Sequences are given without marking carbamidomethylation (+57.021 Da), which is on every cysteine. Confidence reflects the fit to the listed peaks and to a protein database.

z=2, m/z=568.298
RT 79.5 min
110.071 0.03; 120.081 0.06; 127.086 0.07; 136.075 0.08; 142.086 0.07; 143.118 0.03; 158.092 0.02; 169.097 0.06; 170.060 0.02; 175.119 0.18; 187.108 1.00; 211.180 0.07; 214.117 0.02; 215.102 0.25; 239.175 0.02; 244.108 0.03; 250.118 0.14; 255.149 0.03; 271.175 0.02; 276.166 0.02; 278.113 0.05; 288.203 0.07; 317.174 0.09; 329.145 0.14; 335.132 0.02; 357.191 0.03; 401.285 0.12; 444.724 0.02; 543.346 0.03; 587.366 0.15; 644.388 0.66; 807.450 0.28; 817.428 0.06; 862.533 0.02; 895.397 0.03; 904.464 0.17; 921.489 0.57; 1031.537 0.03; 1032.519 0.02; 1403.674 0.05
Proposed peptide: DVNYGWLLR
Estimated confidence: 99%
Mods: none; Chemical formula: C53H78N14O14; Calculated monoisotopic mass: 1134.5822 Da; Backbone bonds with an ion: 7 of 8; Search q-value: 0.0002; Precursor neutral mass: 1134.581 Da; Stretches of unproven order: D1-V2
Fragment annotation: 136.075 is imm Y, 158.092 is y1-NH3, 175.119 is y1, 187.108 is a2, 214.117 is internal VN, 215.102 is b2, 244.108 is internal GW, 250.118 is internal NY-CO, 271.175 is y2-NH3, 278.113 is internal NY, 288.203 is y2, 329.145 is b3, 335.132 is internal NYG, 357.191 is internal GWL, 401.285 is y3, 587.366 is y4, 644.388 is y5, 807.450 is y6, 904.464 is y7-NH3, 921.489 is y7

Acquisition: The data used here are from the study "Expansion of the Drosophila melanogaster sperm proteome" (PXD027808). Sample species: Drosophila melanogaster. Proteomic analysis of sperm isolated from seminal vesicles of Drosophila melanogaster males to expand the sperm proteome. Sperm came from 7-day-old virgin and mated males, about 300 males pooled per replicate, with two biological replicates per condition planned. Recorded for this sample: strain: w1118; material: sperm from seminal vesicles; time: 7 days old; medium: cornmeal medium. Cleavage enzyme: trypsin. Data were collected on Q Exactive.